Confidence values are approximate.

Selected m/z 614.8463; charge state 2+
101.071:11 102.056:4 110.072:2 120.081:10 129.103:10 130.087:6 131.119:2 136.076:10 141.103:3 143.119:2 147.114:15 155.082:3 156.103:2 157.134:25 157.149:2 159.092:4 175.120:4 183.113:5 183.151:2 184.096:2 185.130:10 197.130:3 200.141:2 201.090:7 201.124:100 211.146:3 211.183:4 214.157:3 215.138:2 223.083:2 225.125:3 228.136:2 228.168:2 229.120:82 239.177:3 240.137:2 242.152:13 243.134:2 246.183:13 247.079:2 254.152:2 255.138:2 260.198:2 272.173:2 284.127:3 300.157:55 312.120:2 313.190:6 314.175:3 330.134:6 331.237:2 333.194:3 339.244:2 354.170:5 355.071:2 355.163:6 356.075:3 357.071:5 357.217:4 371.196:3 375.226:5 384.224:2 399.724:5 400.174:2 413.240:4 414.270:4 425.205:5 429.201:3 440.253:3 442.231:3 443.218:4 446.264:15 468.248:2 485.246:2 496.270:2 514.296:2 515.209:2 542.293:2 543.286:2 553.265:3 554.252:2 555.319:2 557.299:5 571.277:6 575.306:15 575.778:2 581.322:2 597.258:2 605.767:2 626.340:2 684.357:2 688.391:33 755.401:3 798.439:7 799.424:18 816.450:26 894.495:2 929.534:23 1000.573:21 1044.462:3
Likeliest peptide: DLALQIEAEVK
ID confidence: confident, 99%
Theoretical neutral mass: 1227.6711 Da
Precursor mass error: +5.7 ppm
Explained intensity: 75%
Cleavages seen: 9 of 10
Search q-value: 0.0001
Protein match: ATP-dependent RNA helicase MSS116, mitochondrial (MSS116, P15424)
Position in protein: 191-201
Interpreted peaks:
101.071: imm(Q)
102.056: imm(E)
129.103: y1-H2O
130.087: y1-NH3
147.114: y1
157.134: int LA-CO
185.130: int LA
201.124: a2
214.157: int LQ-CO
225.125: int IE-H2O
229.120: b2
242.152: int LQ
243.134: int IE
246.183: y2
300.157: b3
312.120: int EAE-H2O
313.190: int ALQ
314.175: int IEA
330.134: int EAE
357.217: y3-H2O
371.196: int QIE
375.226: y3
399.724: y7-H2O^2
413.240: b4
429.201: int EAEV
442.231: int QIEA
443.218: int IEAE
446.264: y4
557.299: y5-H2O
575.306: y5
688.391: y6
798.439: y7-H2O
799.424: y7-NH3
816.450: y7
929.534: y8
1000.573: y9

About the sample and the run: Biological source: Saccharomyces cerevisiae. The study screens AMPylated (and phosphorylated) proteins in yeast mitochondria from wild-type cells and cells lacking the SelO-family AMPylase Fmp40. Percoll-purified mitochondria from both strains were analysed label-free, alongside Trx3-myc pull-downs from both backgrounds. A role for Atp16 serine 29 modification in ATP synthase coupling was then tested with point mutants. Conditions of this sample: material: mitochondria; genotype: fmp40 deletion; method: Orbitrap Exploris 480, DDA positive mode. Digestion enzyme: trypsin. Spectra were acquired by HCD fragmentation.